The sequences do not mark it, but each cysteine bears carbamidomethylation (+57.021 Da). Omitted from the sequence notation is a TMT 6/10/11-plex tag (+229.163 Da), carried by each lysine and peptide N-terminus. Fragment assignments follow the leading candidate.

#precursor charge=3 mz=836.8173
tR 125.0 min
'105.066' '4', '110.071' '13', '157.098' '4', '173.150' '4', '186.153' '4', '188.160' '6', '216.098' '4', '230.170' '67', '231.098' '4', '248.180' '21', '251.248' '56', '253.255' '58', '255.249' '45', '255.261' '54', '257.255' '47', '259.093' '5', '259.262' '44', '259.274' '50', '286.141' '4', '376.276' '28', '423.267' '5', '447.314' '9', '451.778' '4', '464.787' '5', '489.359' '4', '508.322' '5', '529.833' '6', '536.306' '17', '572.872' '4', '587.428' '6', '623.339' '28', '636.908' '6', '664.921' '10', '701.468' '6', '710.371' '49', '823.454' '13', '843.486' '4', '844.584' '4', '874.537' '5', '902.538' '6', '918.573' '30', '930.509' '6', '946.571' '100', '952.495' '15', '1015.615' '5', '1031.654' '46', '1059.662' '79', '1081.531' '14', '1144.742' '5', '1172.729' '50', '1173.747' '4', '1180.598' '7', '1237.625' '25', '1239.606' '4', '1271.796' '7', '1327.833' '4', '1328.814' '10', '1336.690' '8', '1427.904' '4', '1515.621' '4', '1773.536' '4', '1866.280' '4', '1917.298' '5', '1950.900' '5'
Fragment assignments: 376.276 y1; 536.306 y2; 623.339 y3; 710.371 y4; 823.454 y5; 952.495 y6; 1081.531 y7; 1180.598 y8; 1237.625 y9; 1336.690 y10; 587.428 b1; 701.468 b2; 423.267 b4²⁺; 946.571 b5; 1059.662 b6; 1172.729 b7; 1271.796 b8; 1328.814 b9; 664.921 b9²⁺; 1427.904 b10; 843.486 b12²⁺; 464.787 b5-H2O²⁺; 918.573 a5; 1031.654 a6; 1144.742 a7; 157.098 int. VG; 231.098 int. EE-CO; 259.093 int. EE; 286.141 int. GVE; 230.170 tag ion
Proposed peptide: KNSGTIIVGVEELSSCK (prob. 0.99)
Theoretical neutral mass: 2507.4238 Da
Precursor error: +2.5 ppm
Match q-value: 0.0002
Protein's organism: Mytilus galloprovincialis
Residues the ladder does not order: S3-G4

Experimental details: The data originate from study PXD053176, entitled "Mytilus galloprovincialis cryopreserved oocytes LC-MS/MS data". organism=Mytilus galloprovincialis. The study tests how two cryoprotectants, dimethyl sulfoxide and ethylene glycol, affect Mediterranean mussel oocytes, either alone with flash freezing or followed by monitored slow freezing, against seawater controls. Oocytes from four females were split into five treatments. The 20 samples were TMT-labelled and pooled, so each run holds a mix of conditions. Digested with trypsin. Instrument: LTQ Orbitrap Elite.